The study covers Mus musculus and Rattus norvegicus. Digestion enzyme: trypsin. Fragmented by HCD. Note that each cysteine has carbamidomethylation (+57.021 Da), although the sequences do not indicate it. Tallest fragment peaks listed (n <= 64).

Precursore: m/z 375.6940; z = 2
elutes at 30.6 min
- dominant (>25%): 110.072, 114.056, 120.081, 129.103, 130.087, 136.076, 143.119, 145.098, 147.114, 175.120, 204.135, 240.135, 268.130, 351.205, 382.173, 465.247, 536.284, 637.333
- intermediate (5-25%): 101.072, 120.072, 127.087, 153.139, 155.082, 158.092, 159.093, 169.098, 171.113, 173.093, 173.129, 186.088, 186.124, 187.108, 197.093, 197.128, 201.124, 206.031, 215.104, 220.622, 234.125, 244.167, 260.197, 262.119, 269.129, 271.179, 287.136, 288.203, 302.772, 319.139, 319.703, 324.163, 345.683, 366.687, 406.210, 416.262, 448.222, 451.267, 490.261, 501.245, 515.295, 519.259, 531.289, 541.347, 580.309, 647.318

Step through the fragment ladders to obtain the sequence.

Charge 2+ and m/z 375.6940 put the neutral mass of the precursor at 749.373 Da.

y series, C-terminal end first, starting from the mass of water plus a proton (19.018):
y1 147.114: +128.096 = K
y2 204.135: +57.021 = G
y3 351.205: +147.070 = F
y4 465.247: +114.042 = N
y5 536.284: +71.037 = A
y6 637.333: +101.049 = T
Remainder from the last y ion to MH+: 113.05 = A with the terminal +42.01

In the b series, reading runs from the N-terminus and begins at a proton (1.007):
b1 114.056: +113.049 = A with the terminal +42.01
b2 215.104: +101.048 = T

The peptide (ac)-ATANFGK is the match, with a theoretical mass of 749.371 Da.

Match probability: 0.99
Interpreted peaks: 147.114: y1, 204.135: y2, 351.205: y3, 465.247: y4, 536.284: y5, 637.333: y6, 114.056: b1, 215.104: b2, 129.103: y1-H2O, 130.087: y1-NH3, 186.124: y2-H2O, 448.222: y4-NH3, 519.259: y5-NH3, 197.093: b2-H2O, 268.130: b3-H2O, 382.173: b4-H2O, 187.108: a2, 366.687: prec-H2O^2, 145.098: int(TA-CO), 155.082: int(TA-H2O), 158.092: int(AN-CO), 173.093: int(TA), 186.088: int(AN), 234.125: int(NF-CO), 262.119: int(NF), 287.136: int(TAN), 120.081: immonium F